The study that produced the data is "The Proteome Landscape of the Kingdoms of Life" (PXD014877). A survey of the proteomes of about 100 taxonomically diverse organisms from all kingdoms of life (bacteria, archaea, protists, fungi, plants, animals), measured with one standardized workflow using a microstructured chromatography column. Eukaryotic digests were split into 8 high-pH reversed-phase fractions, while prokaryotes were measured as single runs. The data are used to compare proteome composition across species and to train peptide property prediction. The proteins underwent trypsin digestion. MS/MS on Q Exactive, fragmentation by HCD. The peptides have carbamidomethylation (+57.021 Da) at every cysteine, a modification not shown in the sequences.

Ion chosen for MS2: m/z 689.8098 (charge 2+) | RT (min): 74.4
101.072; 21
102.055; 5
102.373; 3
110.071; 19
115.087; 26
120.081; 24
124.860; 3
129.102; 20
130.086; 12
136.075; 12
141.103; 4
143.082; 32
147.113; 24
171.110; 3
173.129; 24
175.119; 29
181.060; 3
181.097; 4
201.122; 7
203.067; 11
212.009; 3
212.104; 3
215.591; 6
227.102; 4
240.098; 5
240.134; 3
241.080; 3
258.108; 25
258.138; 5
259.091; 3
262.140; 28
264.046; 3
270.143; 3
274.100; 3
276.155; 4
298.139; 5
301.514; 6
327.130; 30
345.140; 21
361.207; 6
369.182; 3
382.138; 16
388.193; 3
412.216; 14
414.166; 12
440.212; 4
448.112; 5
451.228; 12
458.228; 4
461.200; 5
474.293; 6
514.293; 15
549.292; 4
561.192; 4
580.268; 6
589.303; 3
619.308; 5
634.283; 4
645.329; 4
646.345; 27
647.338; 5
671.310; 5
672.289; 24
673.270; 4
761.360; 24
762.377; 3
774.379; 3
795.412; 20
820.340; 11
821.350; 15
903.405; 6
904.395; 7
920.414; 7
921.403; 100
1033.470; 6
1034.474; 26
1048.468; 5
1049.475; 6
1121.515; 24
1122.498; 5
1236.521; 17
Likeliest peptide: AADSICDGDLVDK - 99%
Formula: C55H91N15O24S | Calculated mass: 1377.6082 Da | Precursor error: -2.3 ppm | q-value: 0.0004 | Order taken from the database: G8-D9
Ions assigned: y1 147.113, y2 262.140, y3 361.207, y4 474.293, y6 646.345, y7 761.360, y8 921.403, y8++ 461.200, y9 1034.474, y10 1121.515, y11 1236.521, b2 143.082, b3 258.108, b4 345.140, b5 458.228, y1-H2O 129.102, y1-NH3 130.086, y8-H2O 903.405, b3-H2O 240.098, b4-H2O 327.130, b5-H2O 440.212, a2 115.087, internal-SI-CO 173.129, internal-SI 201.122, internal-DS 203.067, internal-CDGD 448.112